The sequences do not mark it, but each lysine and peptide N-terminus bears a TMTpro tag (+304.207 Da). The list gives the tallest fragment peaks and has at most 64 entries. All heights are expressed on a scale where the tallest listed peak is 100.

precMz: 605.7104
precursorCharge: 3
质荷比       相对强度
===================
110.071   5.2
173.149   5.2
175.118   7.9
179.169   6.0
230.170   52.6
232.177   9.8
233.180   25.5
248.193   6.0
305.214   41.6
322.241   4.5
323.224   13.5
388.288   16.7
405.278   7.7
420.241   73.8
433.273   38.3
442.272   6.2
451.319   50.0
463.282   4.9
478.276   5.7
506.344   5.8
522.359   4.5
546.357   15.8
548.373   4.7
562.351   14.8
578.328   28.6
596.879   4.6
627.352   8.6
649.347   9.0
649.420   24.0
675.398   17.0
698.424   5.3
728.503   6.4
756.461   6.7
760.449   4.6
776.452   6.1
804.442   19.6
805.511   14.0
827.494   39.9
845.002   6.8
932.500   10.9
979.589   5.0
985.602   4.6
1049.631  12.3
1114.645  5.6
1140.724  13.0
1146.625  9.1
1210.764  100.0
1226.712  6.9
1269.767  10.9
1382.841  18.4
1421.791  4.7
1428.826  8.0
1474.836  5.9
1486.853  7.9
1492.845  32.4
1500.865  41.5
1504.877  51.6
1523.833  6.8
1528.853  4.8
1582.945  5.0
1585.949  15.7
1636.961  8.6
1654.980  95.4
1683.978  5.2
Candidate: QLEEQKK
Certainty: low
Close rivals: QIEEQKK, low
These differ only by I and L, which have the same mass.
Observed mass: 1814.109 Da
Fragment annotation under the best match: 451.319 (y1), 305.214 (intact tag), 433.273 (b1), 804.442 (b4), 1382.841 (y6), 675.398 (b3), 546.357 (b2), 562.351 (y4-NH3++), 1140.724 (y4), 932.500 (b5), 1269.767 (y5), 405.278 (a1), 776.452 (a4), 506.344 (y3++)

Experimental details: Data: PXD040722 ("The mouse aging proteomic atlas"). Species of origin: Mus musculus. Recorded for this sample: strain: C57BL/6J; genotype: wild type; mixed in run: ages 6, 15, 24 and 30 months. The digesting enzyme was trypsin. Instrument used: Orbitrap Fusion Lumos.